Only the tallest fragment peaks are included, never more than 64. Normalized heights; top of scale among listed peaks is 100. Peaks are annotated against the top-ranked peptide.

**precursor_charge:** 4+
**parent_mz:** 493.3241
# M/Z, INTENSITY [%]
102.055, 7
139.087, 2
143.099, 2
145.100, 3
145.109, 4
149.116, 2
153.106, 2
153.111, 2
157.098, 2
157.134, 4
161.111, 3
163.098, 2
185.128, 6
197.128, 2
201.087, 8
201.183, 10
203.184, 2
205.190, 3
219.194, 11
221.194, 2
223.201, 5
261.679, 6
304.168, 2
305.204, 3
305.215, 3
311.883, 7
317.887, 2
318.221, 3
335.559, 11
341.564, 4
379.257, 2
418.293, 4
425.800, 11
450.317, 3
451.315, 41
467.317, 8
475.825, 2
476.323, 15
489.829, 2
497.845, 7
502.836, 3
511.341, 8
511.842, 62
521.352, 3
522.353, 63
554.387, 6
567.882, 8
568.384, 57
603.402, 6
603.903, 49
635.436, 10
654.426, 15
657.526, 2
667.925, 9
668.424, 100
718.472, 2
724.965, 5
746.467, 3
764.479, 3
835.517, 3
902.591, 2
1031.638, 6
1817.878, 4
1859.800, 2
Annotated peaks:
  668.424 b7^2
  522.353 y2
  511.842 b4^2
  568.384 b5^2
  603.903 b6^2
  451.315 y1
  476.323 b3^2
  425.800 b2^2
  635.436 y3
  467.317 b3-H2O^2
  201.087 internal AE
  102.055 immonium E
  261.679 y2^2
  185.128 internal AL
  724.965 b8^2
  157.134 internal AL-CO
  418.293 b1
  764.479 y4
  305.215 cleaved tag
  835.517 y5
  746.467 y4-H2O
  502.836 b4-H2O^2
  318.221 y3^2
  718.472 internal K(+304.21)TAL
Candidates, best first: {"(+304.21)-LK(+304.21)TALAEIAK(+304.21)": 0.99}
PTMs: an iTRAQ 8-plex tag on the N-terminus, an iTRAQ 8-plex tag on K2 and an iTRAQ 8-plex tag on K10 | Elemental formula: C69[13C]21H160N21[15N]3O23 | Stretches of unproven order: none

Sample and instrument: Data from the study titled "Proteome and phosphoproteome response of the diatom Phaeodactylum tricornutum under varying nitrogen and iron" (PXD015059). The biological source of the sample is Phaeodactylum tricornutum. Recorded for this sample: material: cells; fraction: fraction 2. Tandem mass spectra were obtained on LTQ Orbitrap Velos.